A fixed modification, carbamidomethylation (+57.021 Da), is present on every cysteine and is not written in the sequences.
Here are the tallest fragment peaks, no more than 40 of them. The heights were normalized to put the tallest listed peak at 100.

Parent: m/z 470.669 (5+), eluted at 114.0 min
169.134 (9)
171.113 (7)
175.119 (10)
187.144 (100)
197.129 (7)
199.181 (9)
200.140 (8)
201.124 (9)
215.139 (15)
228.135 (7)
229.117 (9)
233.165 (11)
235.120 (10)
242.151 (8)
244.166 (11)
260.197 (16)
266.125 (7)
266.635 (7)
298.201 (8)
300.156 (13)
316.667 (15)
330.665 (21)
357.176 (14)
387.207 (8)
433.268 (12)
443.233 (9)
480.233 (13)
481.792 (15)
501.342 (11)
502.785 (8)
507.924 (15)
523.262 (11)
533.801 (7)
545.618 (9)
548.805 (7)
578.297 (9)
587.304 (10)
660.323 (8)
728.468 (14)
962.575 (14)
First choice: TIAGHGTVHLGEITPHNILQLK
Estimated probability: 90%
Alternative assignments: none found
Formula: C105H173N31O30
Calculated monoisotopic mass: 2348.2965 Da
Matched intensity: 57%
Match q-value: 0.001
Protein match: N-terminal methionine N(alpha)-acetyltransferase NatE (CELE_F40F4.7, Q20220)
Protein's organism: Caenorhabditis elegans
Observed mass: 2348.309 Da
Ion assignments:
- int. LG, 171.113
- a2, 187.144
- b2-H2O, 197.129
- int. NI-CO, 200.140
- int. TV, 201.124
- b2, 215.139
- int. NI, 228.135
- int. PH, 235.120
- int. LQ, 242.151
- y2, 260.197
- int. AGH, 266.125
- int. LGE, 300.156
- y7^2+, 433.268
- y8^2+, 481.792
- y4, 501.342
- b12-H2O^2+, 578.297
- b12^2+, 587.304
- y6, 728.468
- y8, 962.575

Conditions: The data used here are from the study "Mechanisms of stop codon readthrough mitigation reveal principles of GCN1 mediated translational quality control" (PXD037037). Organisms in this study: Caenorhabditis elegans and Homo sapiens. Proteolytic enzyme: trypsin. Instrument: Q Exactive HF, HCD.